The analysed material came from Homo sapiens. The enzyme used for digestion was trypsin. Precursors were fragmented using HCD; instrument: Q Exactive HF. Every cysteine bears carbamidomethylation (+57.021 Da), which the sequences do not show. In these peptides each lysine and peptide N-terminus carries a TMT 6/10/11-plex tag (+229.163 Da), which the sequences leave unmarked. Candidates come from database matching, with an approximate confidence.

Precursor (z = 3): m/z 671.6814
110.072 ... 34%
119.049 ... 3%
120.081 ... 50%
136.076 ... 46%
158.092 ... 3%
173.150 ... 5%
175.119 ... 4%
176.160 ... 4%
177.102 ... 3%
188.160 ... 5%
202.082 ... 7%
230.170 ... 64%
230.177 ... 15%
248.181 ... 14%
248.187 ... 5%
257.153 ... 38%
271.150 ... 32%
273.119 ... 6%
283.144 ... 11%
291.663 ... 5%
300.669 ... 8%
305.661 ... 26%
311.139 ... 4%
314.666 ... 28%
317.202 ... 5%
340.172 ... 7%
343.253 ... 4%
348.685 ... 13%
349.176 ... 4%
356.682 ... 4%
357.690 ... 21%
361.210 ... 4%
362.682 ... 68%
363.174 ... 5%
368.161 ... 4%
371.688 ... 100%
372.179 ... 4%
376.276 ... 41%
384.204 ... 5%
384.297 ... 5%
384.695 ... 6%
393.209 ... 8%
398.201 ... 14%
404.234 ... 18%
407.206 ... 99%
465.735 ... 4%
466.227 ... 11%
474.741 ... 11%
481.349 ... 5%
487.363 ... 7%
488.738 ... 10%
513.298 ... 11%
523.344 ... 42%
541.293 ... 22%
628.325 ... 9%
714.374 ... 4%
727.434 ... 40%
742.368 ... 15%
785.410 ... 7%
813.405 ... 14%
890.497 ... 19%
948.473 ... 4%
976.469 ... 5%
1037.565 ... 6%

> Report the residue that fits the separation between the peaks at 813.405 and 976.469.
Between the peaks lies a gap of 163.064, matching tyrosine (Y), for which the residue mass is 163.063.

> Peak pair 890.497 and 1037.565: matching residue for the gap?
The gap equals 147.068 and corresponds to phenylalanine (F), which has a residue mass of 147.068.

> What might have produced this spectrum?
SSHSNAYFYGFFK
How sure: almost certain

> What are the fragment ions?
376.276 y1, 523.344 y2, 727.434 y4, 890.497 y5, 1037.565 y6, 317.202 b1, 404.234 b2, 541.293 b3, 271.150 b3²⁺, 628.325 b4, 314.666 b4²⁺, 742.368 b5, 371.688 b5²⁺, 813.405 b6, 407.206 b6²⁺, 976.469 b7, 488.738 b7²⁺, 305.661 b4-H2O²⁺, 362.682 b5-H2O²⁺, 363.174 b5-NH3²⁺, 398.201 b6-H2O²⁺, 513.298 a3, 714.374 a5, 785.410 a6, 948.473 a7, 202.082 internal SN, 273.119 internal SNA, 283.144 internal YF-CO, 311.139 internal YF, 368.161 internal FYG, 110.072 imm. H, 120.081 imm. F, 136.076 imm. Y, 230.170 tag ion

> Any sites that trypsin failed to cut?
None were missed.

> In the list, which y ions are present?
y1, y2, y4, y5 and y6.

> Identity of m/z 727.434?
Assignment for m/z 727.434: y4, i.e. the last 4 residues (GFFK), charge 1+.

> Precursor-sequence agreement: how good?
The error is +1.3 ppm, given a calculated m/z of 671.6805.